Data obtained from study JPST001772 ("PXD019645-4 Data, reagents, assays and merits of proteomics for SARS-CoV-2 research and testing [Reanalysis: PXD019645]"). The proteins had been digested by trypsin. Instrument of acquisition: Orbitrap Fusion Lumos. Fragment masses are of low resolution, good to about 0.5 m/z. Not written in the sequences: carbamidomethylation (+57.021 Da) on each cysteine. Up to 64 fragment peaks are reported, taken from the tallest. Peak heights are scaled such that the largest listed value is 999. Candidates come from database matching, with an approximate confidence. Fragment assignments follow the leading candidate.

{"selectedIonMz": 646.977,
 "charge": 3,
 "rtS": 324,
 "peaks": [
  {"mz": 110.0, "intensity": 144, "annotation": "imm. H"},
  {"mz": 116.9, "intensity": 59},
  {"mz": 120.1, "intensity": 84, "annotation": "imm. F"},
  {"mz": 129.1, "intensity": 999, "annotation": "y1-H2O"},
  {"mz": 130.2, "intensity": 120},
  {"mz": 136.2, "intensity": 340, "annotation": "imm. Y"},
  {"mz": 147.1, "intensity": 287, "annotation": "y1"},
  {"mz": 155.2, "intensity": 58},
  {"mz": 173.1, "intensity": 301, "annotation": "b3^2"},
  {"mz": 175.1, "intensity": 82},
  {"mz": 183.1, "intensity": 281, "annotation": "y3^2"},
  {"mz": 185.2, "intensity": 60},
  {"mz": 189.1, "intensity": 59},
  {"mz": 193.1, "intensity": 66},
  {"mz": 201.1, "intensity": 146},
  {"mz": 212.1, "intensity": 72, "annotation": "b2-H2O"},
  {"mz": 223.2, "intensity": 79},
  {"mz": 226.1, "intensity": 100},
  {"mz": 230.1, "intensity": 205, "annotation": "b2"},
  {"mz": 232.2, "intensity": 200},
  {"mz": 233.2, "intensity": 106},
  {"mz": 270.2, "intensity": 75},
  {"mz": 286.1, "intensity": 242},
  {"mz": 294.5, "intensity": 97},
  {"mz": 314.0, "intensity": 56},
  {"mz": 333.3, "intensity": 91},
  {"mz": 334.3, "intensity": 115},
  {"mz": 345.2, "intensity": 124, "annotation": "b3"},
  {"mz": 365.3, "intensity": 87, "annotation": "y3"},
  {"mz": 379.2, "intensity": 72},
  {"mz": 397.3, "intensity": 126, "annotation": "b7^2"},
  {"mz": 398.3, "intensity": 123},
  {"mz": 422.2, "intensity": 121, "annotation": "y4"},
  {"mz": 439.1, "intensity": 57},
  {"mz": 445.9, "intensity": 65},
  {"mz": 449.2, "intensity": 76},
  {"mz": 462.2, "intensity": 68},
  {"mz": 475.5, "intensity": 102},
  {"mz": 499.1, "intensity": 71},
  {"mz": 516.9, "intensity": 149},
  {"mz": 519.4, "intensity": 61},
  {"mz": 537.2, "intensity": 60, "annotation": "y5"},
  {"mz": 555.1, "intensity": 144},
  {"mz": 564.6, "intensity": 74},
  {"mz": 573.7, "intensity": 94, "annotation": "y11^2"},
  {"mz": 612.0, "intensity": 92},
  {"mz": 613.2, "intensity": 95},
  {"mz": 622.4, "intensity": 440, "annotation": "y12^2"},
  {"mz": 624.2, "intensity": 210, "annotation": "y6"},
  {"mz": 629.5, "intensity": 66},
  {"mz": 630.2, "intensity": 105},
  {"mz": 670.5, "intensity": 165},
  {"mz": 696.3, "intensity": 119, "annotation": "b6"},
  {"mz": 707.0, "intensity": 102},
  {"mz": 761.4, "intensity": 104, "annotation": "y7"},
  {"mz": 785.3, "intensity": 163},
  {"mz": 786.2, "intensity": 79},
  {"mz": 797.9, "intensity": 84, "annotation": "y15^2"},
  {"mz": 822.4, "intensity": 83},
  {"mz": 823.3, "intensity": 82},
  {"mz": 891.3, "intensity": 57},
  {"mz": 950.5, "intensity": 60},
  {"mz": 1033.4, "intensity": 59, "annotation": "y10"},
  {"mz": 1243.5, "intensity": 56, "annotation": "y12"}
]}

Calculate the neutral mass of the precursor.
Evaluating 3 × (m/z − 1.00728) gives 1937.909 Da.

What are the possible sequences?
TKDTSYPLGSQHSDGAFK, secure, 99%

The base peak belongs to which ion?
Assignment for m/z 129.1: y1-H2O, i.e. the last residue (K), charge 1+ after loss of water.

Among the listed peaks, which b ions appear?
b2, b3, b6 and b7.

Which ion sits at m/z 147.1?
The ion observed at m/z 147.1 is y1. It represents the last residue (K), charge 1+.

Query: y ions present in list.
y1, y3, y4, y5, y6, y7, y10, y11, y12 and y15.